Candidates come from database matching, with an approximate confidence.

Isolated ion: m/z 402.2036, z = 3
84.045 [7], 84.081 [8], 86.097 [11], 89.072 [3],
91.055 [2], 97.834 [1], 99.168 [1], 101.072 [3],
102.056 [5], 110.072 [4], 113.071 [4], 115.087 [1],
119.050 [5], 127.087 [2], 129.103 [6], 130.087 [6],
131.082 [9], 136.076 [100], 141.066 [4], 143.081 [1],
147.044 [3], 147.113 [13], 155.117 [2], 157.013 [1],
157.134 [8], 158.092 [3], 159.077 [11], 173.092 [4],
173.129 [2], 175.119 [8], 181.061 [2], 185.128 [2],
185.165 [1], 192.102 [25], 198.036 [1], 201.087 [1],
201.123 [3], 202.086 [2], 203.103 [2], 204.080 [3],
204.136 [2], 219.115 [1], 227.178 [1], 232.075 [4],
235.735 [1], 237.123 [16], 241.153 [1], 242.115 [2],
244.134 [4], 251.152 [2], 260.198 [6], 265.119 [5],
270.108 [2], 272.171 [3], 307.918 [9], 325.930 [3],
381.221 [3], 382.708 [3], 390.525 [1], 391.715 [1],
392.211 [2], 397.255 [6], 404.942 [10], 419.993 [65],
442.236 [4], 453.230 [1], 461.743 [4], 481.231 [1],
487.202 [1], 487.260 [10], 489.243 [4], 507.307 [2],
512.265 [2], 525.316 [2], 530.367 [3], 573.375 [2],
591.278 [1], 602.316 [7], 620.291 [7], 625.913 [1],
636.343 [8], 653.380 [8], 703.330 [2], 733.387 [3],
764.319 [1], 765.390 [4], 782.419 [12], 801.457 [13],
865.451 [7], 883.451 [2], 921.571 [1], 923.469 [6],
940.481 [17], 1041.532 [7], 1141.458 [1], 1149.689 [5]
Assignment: YTGTEQQHLK
Assignment confidence: 0.99
Mods: none
Formula: C52H81N15O18
Calculated mass: 1203.5884 Da
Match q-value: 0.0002
Taxon: Pseudomonas aeruginosa
Order taken from the database: none
Peaks accounted for: 84.045: imm. E-H2O | 84.081: imm. K-NH3 | 86.097: imm. L/I | 101.072: imm. Q | 102.056: imm. E | 110.072: imm. H | 129.103: y1-H2O | 130.087: y1-NH3 | 131.082: int. TG-CO | 136.076: imm. Y | 141.066: int. TG-H2O | 147.113: y1 | 159.077: int. TG | 237.123: a2 | 251.152: int. HL | 260.198: y2 | 265.119: b2 | 382.708: y6-H2O²⁺ | 391.715: y6²⁺ | 397.255: y3 | 442.236: y7²⁺ | 461.743: y8-H2O²⁺ | 507.307: y4-H2O | 512.265: y9-H2O²⁺ | 525.316: y4 | 636.343: y5-NH3 | 653.380: y5 | 765.390: y6-NH3 | 782.419: y6 | 865.451: y7-H2O | 883.451: y7 | 923.469: y8-NH3 | 940.481: y8 | 1041.532: y9

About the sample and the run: This sample is of Pseudomonas aeruginosa BWHPSA046 origin. Sample conditions: strain: PAO1; material: total cell lysate; extract: streptavidin enrichment of desthiobiotin-clicked proteins. Digestion of the proteins employed trypsin. Tandem mass spectra were obtained on Q Exactive Plus. Fragment m/z values are singly charged equivalents where a charge could be assigned, and as recorded otherwise.